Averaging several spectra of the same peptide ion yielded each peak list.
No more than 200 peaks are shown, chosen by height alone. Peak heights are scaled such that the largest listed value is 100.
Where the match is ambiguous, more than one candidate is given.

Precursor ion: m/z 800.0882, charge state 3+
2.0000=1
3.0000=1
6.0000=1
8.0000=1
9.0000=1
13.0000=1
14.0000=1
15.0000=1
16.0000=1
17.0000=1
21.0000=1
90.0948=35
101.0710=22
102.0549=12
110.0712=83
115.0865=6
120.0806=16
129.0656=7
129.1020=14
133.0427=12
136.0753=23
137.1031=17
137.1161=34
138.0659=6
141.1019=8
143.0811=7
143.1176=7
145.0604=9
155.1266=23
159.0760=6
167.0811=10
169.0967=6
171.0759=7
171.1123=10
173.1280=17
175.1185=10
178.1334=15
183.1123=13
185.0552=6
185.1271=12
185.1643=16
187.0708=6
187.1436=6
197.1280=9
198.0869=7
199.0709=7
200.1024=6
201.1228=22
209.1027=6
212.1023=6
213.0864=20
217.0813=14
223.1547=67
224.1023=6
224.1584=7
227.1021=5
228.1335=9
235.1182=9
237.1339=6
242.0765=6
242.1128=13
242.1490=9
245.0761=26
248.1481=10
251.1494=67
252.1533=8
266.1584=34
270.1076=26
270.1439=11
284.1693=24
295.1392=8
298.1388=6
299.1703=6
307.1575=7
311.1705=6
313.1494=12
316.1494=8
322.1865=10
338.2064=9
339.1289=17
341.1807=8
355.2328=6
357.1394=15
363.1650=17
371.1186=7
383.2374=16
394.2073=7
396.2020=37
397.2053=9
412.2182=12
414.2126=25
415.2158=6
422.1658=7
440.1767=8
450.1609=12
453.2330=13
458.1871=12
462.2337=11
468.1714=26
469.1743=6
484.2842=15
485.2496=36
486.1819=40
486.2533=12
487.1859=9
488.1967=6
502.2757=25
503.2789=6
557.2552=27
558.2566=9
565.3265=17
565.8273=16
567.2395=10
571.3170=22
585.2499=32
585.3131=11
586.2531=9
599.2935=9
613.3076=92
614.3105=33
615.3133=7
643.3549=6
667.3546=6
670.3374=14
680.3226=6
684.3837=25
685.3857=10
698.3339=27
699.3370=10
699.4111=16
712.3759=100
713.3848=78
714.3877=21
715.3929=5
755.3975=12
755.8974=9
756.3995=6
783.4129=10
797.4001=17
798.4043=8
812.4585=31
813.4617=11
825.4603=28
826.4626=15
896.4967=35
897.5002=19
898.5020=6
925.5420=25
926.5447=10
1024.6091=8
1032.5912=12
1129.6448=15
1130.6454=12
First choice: HIYAQVIAPN[+0.9840]GSEVLVAASTVEK[+0.9840]
Certainty: 0.90
Mods: deamidation on N10 and deamidation on K23
Calculated mass: 2397.2428 Da
Matched intensity: 48%
From protein: Large ribosomal subunit protein uL18 (rplR, P0C018)
Location: 34-56
Taxon: Escherichia coli
Residues the ladder does not order: H1-I2, P9-K23
Assignments: 101.0710: imm Q | 102.0549: imm E | 110.0712: imm H | 136.0753: imm Y | 223.1547: a2+ | 224.1584: a2+ isotope | 242.1490: int. VAA | 251.1494: b2+ | 252.1533: b2+ isotope | 270.1076: int. PN[+0.9840]G | 298.1388: int. SEV-H2O | 299.1703: int. AQV | 307.1575: b5++ | 316.1494: int. SEV | 355.2328: int. LVAA | 357.1394: int. PN[+0.9840]GS | 363.1650: int. YAQ | 396.2020: b3-H2O+ | 397.2053: int. IAPN[+0.9840] | 414.2126: b3+ | 415.2158: b3+ isotope | 462.2337: int. YAQV | 485.2496: b4+ | 486.1819: int. PN[+0.9840]GSE | 486.2533: b4+ isotope | 487.1859: int. PN[+0.9840]GSE isotope | 488.1967: int. PN[+0.9840]GSE 2nd isotope | 585.2499: int. PN[+0.9840]GSEV | 585.3131: a5+ | 586.2531: int. PN[+0.9840]GSEV isotope | 613.3076: b5+ | 614.3105: b5+ isotope | 615.3133: b5+ 2nd isotope | 684.3837: a6+ | 685.3857: a6+ isotope | 712.3759: b6+ | 713.3848: b6+ isotope | 714.3877: b6+ 2nd isotope | 715.3929: b6+ 3rd isotope | 825.4603: b7+ | 826.4626: b7+ isotope | 896.4967: b8+ | 897.5002: b8+ isotope | 898.5020: b8+ 2nd isotope

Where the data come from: The sample was obtained from Escherichia coli. Ion dissociation was performed by HCD.